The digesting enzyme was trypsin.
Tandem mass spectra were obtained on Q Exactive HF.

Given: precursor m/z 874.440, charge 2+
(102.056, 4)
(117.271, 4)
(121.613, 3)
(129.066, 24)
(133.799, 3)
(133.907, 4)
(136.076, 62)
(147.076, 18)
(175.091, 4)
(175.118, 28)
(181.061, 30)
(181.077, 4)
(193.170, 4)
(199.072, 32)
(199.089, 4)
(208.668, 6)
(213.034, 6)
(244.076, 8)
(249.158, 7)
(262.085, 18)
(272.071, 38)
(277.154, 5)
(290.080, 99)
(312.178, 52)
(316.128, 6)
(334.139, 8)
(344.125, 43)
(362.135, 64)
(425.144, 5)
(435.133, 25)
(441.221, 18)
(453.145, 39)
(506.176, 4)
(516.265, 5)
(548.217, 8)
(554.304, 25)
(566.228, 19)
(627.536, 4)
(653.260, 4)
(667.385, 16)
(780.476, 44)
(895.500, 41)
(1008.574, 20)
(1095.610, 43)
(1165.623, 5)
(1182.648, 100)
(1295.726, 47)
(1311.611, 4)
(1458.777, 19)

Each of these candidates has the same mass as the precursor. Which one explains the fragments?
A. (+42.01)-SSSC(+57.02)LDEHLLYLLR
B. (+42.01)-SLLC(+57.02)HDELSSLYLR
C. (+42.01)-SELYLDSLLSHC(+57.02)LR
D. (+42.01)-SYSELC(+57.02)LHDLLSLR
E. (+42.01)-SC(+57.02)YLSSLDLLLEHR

E, sequence (+42.01)-SC(+57.02)YLSSLDLLLEHR.

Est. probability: 85%
Interpreted peaks:
102.06,a1+
136.08,imm Y
175.12,y1+
249.16,internal-YL-CO
262.09,a2+
272.07,b2-H2O+
277.15,internal-YL
290.08,b2+
312.18,y2+
425.14,a3+
435.13,b3-H2O+
441.22,y3+
453.15,b3+
548.22,b4-H2O+
554.30,y4+
566.23,b4+
653.26,b5+
667.39,y5+
780.48,y6+
895.50,y7+
1008.57,y8+
1095.61,y9+
1165.62,y10-NH3+
1182.65,y10+
1295.73,y11+
1458.78,y12+